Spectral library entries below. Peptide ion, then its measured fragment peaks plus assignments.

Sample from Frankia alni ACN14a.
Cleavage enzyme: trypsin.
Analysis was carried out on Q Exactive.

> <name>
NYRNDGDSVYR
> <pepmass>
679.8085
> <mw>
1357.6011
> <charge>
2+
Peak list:
mass=1184.503;height=17 <b10>
mass=1156.479;height=7
mass=1065.491;height=6
mass=1064.474;height=16 <y9-NH3>
mass=1021.436;height=21 <b9>
mass=993.436;height=15 <a9>
mass=925.395;height=32 <y8>
mass=923.363;height=6
mass=922.375;height=10 <b8>
mass=904.356;height=7 <b8-H2O>
mass=835.330;height=77 <b7>
mass=811.363;height=9 <y7>
mass=696.334;height=55 <y6>
mass=671.296;height=86 <precursor-NH3(2+)>
mass=670.801;height=23 <precursor-H2O(2+)>
mass=663.279;height=47 <b5>
mass=662.791;height=9
mass=548.240;height=26
mass=524.282;height=100 <y4>
mass=453.245;height=8
mass=435.236;height=7
mass=434.212;height=9 <b3>
mass=365.193;height=32
mass=338.182;height=8 <y2>
mass=321.155;height=31 <y2-NH3>
mass=278.114;height=7 <b2>
mass=250.117;height=30 <a2>
mass=216.890;height=7
mass=206.092;height=5
mass=175.119;height=90 <y1>
mass=170.011;height=7
mass=158.092;height=9 <y1-NH3>
mass=138.381;height=5
mass=136.076;height=43 <imm Y>
mass=120.081;height=9
mass=116.249;height=5
mass=112.087;height=8 <imm R-NH3>
mass=110.072;height=8
$$$$
Match probability: 99%